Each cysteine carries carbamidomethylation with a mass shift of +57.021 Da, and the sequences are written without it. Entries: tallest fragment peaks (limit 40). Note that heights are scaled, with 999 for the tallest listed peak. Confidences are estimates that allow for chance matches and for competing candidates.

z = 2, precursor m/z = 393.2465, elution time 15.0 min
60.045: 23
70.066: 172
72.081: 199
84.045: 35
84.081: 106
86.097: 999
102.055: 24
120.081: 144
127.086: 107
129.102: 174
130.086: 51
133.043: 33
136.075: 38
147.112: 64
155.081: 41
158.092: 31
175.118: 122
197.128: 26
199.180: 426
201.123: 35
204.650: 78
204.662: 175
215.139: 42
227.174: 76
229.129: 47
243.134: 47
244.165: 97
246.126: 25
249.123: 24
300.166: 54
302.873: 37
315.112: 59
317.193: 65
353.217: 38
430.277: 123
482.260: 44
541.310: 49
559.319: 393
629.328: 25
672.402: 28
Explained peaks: imm. L/I 86.097, y_1-17 158.092, y_1 175.118, a_2 199.180, int(IQ[Deamidated]-28) 215.139, b_2 227.174, y_2-17 229.129, int(IQ[Deamidated]) 243.134, y_3-17 300.166, y_3 317.193, y_4 430.277, y_5 559.319, y_6 672.402
Peptide call: LIQ[Deamidated]IAAR (99%)
Modified residues: deamidation on Q3
Calculated monoisotopic mass: 784.4807 Da
Cleavages seen: 5 of 6
Neutral mass: 784.478 Da

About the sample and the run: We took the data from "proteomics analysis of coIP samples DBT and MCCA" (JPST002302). The sample is from Mus musculus. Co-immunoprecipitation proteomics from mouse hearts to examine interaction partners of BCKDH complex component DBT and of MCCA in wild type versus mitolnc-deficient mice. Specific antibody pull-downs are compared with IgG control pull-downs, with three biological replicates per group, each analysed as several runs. Experimental condition: genotype: wild type; treatment: IgG control pull-down. Peptides were generated by digestion with trypsin. For these measurements the instrument was Q Exactive and fragmentation was done by HCD.